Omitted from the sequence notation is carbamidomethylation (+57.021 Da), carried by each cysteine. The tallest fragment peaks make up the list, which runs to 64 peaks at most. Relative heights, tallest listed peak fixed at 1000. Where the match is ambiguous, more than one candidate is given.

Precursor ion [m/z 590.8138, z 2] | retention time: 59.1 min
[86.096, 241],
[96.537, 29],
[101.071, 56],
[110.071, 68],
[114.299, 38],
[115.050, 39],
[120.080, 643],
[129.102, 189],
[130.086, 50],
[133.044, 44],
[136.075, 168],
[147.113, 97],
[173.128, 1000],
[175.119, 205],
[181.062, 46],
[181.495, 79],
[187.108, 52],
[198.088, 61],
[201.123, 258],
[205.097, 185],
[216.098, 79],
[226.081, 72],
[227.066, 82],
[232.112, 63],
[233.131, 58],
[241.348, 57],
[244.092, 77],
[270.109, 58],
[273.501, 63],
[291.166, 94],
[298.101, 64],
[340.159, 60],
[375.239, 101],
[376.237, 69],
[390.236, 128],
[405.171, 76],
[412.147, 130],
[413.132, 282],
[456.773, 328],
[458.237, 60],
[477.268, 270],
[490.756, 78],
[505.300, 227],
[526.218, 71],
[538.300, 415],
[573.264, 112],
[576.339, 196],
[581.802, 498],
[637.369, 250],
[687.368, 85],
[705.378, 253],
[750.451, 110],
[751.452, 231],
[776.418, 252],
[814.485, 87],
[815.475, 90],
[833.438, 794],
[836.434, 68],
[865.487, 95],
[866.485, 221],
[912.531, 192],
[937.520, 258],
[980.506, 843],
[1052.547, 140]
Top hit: SIFGAEVSVGSK
Assignment confidence: 99%
PTMs: none
Error: -0.4 ppm
Cleavages seen: 9 of 11
Species: Toxoplasma gondii
Measured neutral mass: 1179.613 Da
Order taken from the database: S1-I2, G10-S11
Peak assignments: 86.096: Imm-L/I; 120.080: Imm-F; 129.102: y1-H2O; 130.086: y1-NH3; 147.113: y1; 173.128: a2; 187.108: int VS; 201.123: b2; 205.097: int FG; 291.166: y3; 390.236: y4; 458.237: b5-H2O; 477.268: y5; 490.756: y10^2; 538.300: y11-H2O^2; 576.339: y6; 581.802: parent-H2O^2; 687.368: y7-H2O; 705.378: y7; 776.418: y8; 833.438: y9; 980.506: y10

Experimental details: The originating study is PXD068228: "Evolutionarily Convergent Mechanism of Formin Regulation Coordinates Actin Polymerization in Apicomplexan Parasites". The specimen is from Toxoplasma gondii ME49. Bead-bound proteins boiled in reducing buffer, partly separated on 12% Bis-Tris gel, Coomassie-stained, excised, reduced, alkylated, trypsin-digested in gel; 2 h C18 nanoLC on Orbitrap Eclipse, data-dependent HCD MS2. The sample: strain: ME49; extract: in-gel tryptic digest. Peptides were produced with trypsin as the protease. Measured on Orbitrap Eclipse.